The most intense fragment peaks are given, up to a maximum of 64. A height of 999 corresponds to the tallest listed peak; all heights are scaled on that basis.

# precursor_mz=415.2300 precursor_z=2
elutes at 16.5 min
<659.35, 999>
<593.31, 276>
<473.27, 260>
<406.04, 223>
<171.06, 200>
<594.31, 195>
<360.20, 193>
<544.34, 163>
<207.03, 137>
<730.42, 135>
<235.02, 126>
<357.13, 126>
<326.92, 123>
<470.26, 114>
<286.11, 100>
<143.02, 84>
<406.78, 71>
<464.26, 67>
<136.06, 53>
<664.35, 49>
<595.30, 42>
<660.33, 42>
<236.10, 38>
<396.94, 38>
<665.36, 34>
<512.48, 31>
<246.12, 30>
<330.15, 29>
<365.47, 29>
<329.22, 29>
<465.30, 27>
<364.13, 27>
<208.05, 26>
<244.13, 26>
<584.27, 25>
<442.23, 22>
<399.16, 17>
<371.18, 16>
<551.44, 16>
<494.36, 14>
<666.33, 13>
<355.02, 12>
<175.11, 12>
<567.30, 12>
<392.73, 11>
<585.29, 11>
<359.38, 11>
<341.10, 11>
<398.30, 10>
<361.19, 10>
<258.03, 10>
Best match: VADALNAR
Match confidence: confident
Molecular formula: C34H60N12O12
Monoisotopic mass: 828.4454 Da
Intensity explained: 64%
Bond coverage: 7 of 7
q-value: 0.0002
Annotation:
<659.35, 999> y6
<593.31, 276> unknown
<473.27, 260> y4
<406.04, 223> precursor-H2O^2
<171.06, 200> b2
<594.31, 195> unknown
<360.20, 193> y3
<544.34, 163> y5
<207.03, 137> unknown
<730.42, 135> y7
<235.02, 126> unknown
<357.13, 126> b4
<326.92, 123> unknown
<470.26, 114> b5
<286.11, 100> b3
<143.02, 84> a2
<406.78, 71> unknown
<464.26, 67> unknown
<136.06, 53> unknown
<664.35, 49> unknown
<595.30, 42> unknown
<660.33, 42> y6 M+1
<236.10, 38> unknown
<396.94, 38> unknown
<665.36, 34> unknown
<512.48, 31> unknown
<246.12, 30> y2
<330.15, 29> y6^2
<365.47, 29> unknown
<329.22, 29> a4
<465.30, 27> unknown
<364.13, 27> unknown
<208.05, 26> unknown
<244.13, 26> unknown
<584.27, 25> b6
<442.23, 22> a5
<399.16, 17> unknown
<371.18, 16> unknown
<551.44, 16> unknown
<494.36, 14> unknown
<666.33, 13> unknown
<355.02, 12> unknown
<175.11, 12> y1
<567.30, 12> unknown
<392.73, 11> unknown
<585.29, 11> b6 M+1
<359.38, 11> unknown
<341.10, 11> unknown
<398.30, 10> unknown
<361.19, 10> y3 M+1
<258.03, 10> unknown

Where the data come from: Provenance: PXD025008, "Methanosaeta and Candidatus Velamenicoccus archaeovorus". Conditions of this sample: run type: fraction series; organism: Methanosaeta and Candidatus Velamenicoccus archaeovorus (enrichment culture); material: cells; medium: methanogenic medium with limonene as carbon source; extract: 10 000 S pellet (10kS cells); fraction: gel slice 01. Protease: trypsin. Fragmentation was carried out by CID, with LTQ Orbitrap Velos as the instrument. Fragment masses are of low resolution, good to about 0.5 m/z.